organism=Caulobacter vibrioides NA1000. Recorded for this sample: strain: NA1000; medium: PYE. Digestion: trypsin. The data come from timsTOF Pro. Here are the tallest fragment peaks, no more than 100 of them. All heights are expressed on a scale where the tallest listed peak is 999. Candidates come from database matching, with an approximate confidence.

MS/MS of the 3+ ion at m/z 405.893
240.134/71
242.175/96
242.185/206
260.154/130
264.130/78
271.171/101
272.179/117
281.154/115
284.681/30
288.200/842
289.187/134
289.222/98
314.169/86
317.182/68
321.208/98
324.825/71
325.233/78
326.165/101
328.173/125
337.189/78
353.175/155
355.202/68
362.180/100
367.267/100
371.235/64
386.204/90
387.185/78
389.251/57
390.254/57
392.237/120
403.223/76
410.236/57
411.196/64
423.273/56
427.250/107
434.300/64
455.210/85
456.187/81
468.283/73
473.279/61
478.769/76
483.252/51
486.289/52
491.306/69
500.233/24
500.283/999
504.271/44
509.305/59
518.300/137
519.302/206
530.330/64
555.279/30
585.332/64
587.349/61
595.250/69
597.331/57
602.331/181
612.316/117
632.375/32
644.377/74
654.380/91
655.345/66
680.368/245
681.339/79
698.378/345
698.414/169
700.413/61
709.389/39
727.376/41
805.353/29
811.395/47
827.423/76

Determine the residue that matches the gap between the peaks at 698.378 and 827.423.
The difference is 129.045, which corresponds to glutamate (E), residue mass 129.043.

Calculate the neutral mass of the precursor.
1214.657 Da, the result of (m/z minus 1.00728) times 3.

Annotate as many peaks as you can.
288.200 y2; 403.223 y3; 500.283 y4; 698.378 y6; 827.423 y7; 389.251 b3; 518.300 b4; 271.171 y2-NH3; 386.204 y3-NH3; 483.252 y4-NH3; 680.368 y6-H2O; 681.339 y6-NH3; 371.235 b3-H2O; 597.331 b5-H2O

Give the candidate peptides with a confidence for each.
FLKEPTPDIR
Conf.: fairly confident, 95%
Next best: none found

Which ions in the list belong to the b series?
b3 and b4.

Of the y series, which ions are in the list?
y2, y3, y4, y6 and y7.

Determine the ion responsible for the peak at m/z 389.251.
Ion b3 is the peak at m/z 389.251: the first 3 residues (FLK), charge 1+.

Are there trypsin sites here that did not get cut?
1, on the C-terminal side of K3.